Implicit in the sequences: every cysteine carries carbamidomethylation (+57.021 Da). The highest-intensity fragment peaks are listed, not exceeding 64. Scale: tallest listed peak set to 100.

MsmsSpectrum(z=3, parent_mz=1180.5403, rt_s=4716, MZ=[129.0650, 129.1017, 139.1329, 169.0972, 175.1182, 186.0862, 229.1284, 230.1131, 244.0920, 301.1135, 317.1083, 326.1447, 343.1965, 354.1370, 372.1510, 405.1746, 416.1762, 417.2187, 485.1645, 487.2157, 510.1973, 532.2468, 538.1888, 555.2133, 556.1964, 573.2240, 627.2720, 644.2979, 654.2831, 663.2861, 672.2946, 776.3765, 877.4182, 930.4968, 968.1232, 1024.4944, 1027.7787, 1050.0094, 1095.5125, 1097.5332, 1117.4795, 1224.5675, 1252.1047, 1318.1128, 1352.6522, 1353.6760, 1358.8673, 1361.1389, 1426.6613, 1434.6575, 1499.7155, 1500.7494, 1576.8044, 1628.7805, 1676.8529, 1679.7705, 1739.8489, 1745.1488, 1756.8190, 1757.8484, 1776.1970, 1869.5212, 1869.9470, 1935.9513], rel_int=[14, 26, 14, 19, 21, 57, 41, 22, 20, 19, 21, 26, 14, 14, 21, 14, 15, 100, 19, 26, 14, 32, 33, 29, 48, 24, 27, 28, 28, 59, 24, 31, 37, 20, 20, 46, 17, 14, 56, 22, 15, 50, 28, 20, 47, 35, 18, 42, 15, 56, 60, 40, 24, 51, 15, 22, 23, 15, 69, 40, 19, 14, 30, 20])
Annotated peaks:
175.1182,y1
417.2187,y3
532.2468,y4
663.2861,y5
776.3765,y6
877.4182,y7
1024.4944,y8
1095.5125,y9
1224.5675,y10
1352.6522,y11
1499.7155,y12
1628.7805,y13
1756.8190,y14
1869.9470,y15
1050.0094,y17^2
1252.1047,y20^2
1361.1389,y22^2
1434.6575,y23^2
129.0650,b2
186.0862,b3
372.1510,b5
573.2240,b7
672.2946,b8
354.1370,b5-H2O
555.2133,b7-H2O
556.1964,b7-NH3
654.2831,b8-H2O
644.2979,a8
230.1131,int. QT
244.0920,int. DQ
301.1135,int. GGAN[Deamidated]
317.1083,int. N[Deamidated]SN
343.1965,int. TQI
405.1746,int. FEQ
416.1762,int. N[Deamidated]SNV
487.2157,int. EQTQ
Possible sequences:
1. AGGAN[Deamidated]SNVFSMFEQTQIQEFKEAFTIMDQNR - 90%
2. AGGANSN[Deamidated]VFSMFEQTQIQEFKEAFTIMDQNR - 5%
The fragments leave the site open.
Modified residues: deamidation on N5
Theoretical neutral mass: 3538.6133 Da
Intensity explained: 67%
Cleavages seen: 22 of 30
Measured neutral mass: 3538.599 Da
Stretches of unproven order: A1-G2, A4-N5, S6-N7, S10-M11, F12-Q14, T15-Q16, Q29-N30

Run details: Sampled organism(s): Homo sapiens. Conditions of this sample: clinical group: histologically normal; time: fetal; material: heart; extract: basic reversed-phase peptide fractionation; method: basic reversed-phase fractionation, LTQ Orbitrap Elite; fraction: 19. Digestion enzyme: trypsin. Ion dissociation was performed by HCD.